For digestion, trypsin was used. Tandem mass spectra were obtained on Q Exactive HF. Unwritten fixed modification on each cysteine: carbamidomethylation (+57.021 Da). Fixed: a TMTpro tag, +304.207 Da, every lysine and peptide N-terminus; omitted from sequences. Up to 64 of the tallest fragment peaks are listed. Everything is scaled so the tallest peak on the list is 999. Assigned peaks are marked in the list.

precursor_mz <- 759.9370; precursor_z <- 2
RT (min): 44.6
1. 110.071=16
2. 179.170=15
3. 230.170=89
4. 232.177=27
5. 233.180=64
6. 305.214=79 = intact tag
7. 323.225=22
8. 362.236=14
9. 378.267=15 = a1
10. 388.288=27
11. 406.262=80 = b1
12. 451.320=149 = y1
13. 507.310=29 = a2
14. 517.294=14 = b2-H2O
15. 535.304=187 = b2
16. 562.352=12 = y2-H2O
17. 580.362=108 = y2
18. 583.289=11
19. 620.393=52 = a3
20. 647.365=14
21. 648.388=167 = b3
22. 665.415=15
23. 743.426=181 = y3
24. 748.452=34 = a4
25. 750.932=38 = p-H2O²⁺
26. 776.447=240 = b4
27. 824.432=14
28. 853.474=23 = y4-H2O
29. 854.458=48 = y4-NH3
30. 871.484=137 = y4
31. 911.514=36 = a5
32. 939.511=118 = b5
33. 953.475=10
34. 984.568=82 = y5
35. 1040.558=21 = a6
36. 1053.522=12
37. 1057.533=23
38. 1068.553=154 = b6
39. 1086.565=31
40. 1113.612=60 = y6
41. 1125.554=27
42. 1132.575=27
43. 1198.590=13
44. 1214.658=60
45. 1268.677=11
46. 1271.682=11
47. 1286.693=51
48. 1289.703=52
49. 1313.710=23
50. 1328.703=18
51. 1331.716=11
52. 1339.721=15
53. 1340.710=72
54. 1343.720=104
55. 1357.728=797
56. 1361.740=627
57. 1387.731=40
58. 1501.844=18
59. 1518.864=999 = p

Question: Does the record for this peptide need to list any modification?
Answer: Negative.

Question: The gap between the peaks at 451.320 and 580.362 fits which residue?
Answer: Observed difference: 129.042. Matching residue: glutamate (E). Residue mass: 129.043.

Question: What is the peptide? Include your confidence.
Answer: TEIQYEK (secure)

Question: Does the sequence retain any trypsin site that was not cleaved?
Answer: Count: 0.

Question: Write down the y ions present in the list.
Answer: y1, y2, y3, y4, y5 and y6.

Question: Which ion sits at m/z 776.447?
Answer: The signal at m/z 776.447 is annotated b4: the first 4 residues (TEIQ), charge 1+.